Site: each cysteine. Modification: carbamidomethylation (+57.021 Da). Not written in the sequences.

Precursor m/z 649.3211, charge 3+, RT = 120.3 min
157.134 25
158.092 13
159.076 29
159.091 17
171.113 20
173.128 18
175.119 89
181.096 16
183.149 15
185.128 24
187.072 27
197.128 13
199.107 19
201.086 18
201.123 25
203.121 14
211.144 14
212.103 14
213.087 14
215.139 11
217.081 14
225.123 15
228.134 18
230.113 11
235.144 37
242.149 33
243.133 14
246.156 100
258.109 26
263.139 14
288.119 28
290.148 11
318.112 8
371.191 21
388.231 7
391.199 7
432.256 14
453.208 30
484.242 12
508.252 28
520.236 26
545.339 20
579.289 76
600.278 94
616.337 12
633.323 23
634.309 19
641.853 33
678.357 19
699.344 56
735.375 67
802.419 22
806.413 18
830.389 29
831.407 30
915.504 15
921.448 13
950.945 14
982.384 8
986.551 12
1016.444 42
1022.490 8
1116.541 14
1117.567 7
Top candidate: YVQELPTVGEMVFYDR 0.90
Mods: none; Chemical formula: C89H132N20O27S; Theoretical neutral mass: 1944.9292 Da; Bonds covered: 11 of 15; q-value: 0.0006; Taxon: Ruegeria pomeroyi; Observed mass: 1944.941 Da
Assigned peaks: y1 = 175.119, y2 = 290.148, y3 = 453.208, y4 = 600.278, y5 = 699.344, y6 = 830.389, y8 = 1016.444, b2 = 263.139, b3 = 391.199, b4 = 520.236, b5 = 633.323, b10 = 1116.541, y1-NH3 = 158.092, a2 = 235.144, internal GEM = 318.112, internal QEL = 371.191, internal PTVGE = 484.242
Likely interfering peptide: LQFDMSAETDAGVAFDAR/3 at m/z 648.63, with b2 = 242.149, y2 = 246.156, y4 = 508.252, y5 = 579.289, y6 = 678.357, y7 = 735.375, y8 = 806.413, y10 = 1022.490

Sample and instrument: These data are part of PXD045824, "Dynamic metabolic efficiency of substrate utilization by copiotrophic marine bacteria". Species listed for the study: Alteromonas macleodii and Ruegeria pomeroyi DSS-3. Experimental condition: strain: DSS-3; material: cells; medium: acetate. Cleaved with trypsin. MS used: Orbitrap Fusion.